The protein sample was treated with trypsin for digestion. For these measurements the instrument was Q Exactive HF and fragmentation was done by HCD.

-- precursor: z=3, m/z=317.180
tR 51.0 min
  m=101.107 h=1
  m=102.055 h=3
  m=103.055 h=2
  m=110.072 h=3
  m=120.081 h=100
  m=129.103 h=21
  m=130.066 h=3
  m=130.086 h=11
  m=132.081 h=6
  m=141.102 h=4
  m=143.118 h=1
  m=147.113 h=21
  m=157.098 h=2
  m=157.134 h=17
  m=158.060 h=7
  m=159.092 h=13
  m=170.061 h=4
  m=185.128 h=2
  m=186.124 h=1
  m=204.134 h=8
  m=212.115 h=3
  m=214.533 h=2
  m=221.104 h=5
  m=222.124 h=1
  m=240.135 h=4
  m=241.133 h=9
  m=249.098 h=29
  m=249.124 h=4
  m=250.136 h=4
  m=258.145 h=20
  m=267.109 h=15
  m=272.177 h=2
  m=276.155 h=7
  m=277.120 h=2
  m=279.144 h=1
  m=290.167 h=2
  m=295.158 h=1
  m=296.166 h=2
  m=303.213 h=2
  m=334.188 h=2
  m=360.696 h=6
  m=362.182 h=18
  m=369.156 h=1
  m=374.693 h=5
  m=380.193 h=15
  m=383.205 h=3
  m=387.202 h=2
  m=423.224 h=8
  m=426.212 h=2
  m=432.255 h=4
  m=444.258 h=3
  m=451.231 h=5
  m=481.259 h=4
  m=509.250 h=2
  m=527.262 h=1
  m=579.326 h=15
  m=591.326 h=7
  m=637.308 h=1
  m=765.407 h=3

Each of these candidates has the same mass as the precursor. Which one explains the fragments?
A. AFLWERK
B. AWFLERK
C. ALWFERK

Option: C; peptide: ALWFERK.

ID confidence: 98%
Assignments: immonium K at 101.107 | immonium E at 102.055 | immonium F at 120.081 | y1-H2O at 129.103 | y1-NH3 at 130.086 | y1 at 147.113 | a2 at 157.134 | immonium W at 159.092 | b2 at 185.128 | int. FE-CO at 249.124 | int. FE at 277.120 | y4²⁺ at 290.167 | y2 at 303.213 | y5-NH3²⁺ at 374.693 | y5²⁺ at 383.205 | y3 at 432.255 | y4 at 579.326 | y5 at 765.407